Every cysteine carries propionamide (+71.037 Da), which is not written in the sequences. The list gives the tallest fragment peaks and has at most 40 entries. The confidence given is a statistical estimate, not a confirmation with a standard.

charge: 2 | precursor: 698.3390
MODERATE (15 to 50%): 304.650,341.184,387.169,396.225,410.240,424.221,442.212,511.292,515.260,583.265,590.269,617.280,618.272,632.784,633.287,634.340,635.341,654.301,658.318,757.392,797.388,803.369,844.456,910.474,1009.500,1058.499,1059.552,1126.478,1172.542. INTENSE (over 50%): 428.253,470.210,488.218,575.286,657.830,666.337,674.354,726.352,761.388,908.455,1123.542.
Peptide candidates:
1) [Formyl]-IMNTFSVM[Oxidation]PSPK: high
Mass error: +4.3 ppm | Share of listed intensity explained: 57% | Bond coverage: 7 of 11 | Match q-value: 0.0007 | Precursor neutral mass: 1394.663 Da
Fragment assignments:
- 387.169: b(3)
- 410.240: y(4)-H2O
- 428.253: y(4)
- 470.210: b(4)-H2O
- 488.218: b(4)
- 511.292: y(5)-CH4SO
- 575.286: y(5)
- 617.280: b(5)-H2O
- 666.337: p-CH4SO^2+
- 674.354: y(6)
- 761.388: y(7)
- 803.369: b(7)-H2O
- 844.456: y(8)-CH4SO
- 908.455: y(8)
- 1009.500: y(9)
- 1059.552: y(10)-CH4SO
- 1123.542: y(10)

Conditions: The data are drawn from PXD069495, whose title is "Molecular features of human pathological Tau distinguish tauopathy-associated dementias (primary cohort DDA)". The sample is from Homo sapiens. Recorded for this sample: material: cerebral cortex; clinical group: chronic traumatic encephalopathy; extract: sarkosyl-insoluble fraction. The digestion used trypsin. Run on timsTOF Pro.